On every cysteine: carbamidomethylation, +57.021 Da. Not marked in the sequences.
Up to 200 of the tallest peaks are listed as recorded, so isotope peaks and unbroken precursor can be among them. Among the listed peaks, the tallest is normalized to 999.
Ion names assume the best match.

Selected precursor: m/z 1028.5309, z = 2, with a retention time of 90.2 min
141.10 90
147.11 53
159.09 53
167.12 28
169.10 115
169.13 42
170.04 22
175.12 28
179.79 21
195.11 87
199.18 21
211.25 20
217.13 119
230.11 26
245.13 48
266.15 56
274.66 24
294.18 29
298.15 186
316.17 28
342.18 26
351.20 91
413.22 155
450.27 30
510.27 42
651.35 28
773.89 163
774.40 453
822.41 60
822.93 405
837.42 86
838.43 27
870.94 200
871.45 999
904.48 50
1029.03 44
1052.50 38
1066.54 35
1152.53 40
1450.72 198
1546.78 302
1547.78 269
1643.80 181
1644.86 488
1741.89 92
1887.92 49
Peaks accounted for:
141.10: a2
147.11: y1
159.09: imm W
169.10: b2
294.18: y2
298.15: b3-18
316.17: b3
342.18: internal PFP
351.20: y3
413.22: b4
450.27: y4
510.27: b5
651.35: y6
773.89: y14^2
822.41: y15^2
837.42: y7
870.94: y16^2
904.48: b9
1546.78: y14
1547.78: y14 13C
1887.92: y17
Candidates: {"APFPPPPVTSIDWSNVGFK": "confident"}
Theoretical neutral mass: 2055.0466 Da; Error: +0.3 ppm; Matched intensity: 37%; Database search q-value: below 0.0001; Protein: Branched-chain amino acid aminotransferase (SMACR_01473, A0A8S8ZVB6); Location: 2-20; Species: Sordaria macrospora; Neutral mass: 2055.047 Da

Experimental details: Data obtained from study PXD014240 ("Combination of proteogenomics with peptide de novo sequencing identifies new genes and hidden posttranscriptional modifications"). Derived from Sordaria macrospora. Sample conditions: strain: R19027 (wild type); genotype: wild type; genome: PRJNA391581; material: mycelium; time: 7 days; medium: BMM liquid medium; method: trypsin digestion, pH 8. Proteins were cut into peptides with trypsin.